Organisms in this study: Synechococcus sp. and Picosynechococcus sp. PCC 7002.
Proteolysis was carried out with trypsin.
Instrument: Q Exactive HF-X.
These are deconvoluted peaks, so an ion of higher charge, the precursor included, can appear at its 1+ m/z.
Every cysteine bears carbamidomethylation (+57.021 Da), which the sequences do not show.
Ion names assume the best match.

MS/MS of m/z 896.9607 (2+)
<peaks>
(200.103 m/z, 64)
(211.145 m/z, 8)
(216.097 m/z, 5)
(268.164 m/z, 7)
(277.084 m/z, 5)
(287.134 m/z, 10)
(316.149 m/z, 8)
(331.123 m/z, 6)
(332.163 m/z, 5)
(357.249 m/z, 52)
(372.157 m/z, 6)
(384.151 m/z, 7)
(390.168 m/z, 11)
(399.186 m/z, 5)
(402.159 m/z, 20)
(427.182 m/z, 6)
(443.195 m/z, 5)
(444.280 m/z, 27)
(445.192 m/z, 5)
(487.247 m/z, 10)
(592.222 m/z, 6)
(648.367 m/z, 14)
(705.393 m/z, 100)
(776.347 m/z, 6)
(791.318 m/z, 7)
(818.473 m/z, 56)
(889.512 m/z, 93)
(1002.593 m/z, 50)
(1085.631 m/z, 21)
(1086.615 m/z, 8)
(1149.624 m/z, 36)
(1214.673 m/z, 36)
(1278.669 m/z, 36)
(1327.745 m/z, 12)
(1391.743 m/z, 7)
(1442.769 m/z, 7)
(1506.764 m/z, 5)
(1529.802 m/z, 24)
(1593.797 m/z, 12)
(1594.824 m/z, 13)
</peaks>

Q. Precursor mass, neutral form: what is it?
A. Multiplying (m/z − 1.00728) by 2 gives a neutral mass of 1791.907 Da.

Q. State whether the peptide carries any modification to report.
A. Yes. What should be reported: oxidation on M7.

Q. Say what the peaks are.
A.
y3: 357.25
y4: 444.28
y6: 648.37
y7: 705.39
y8: 818.47
y9: 889.51
y10: 1002.59
y11: 1149.62
y12: 1278.67
y13: 1391.74
y14: 1506.76
y15: 1593.80
b2: 200.10
b3: 287.13
b4: 402.16
b7: 791.32
y11-CH4SO: 1085.63
y12-CH4SO: 1214.67
b4-H2O: 384.15
int PL: 211.15
int QS: 216.10
int EM(ox): 277.08
int SDL: 316.15
int QSD: 331.12
int M(ox)IA: 332.16
int LEM(ox)-H2O: 372.16
int LEM(ox): 390.17
int SDLE: 445.19

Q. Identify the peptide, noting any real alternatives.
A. AQSDLEM(ox)IAIGGFSPLK (very strong, 99%)

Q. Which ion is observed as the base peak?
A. m/z 705.393 is due to y7, that is, the last 7 residues (GGFSPLK), charge 1+.

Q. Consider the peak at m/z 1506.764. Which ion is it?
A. The identity of the m/z 1506.764 peak is y14: the last 14 residues (DLEMIAIGGFSPLK), charge 1+.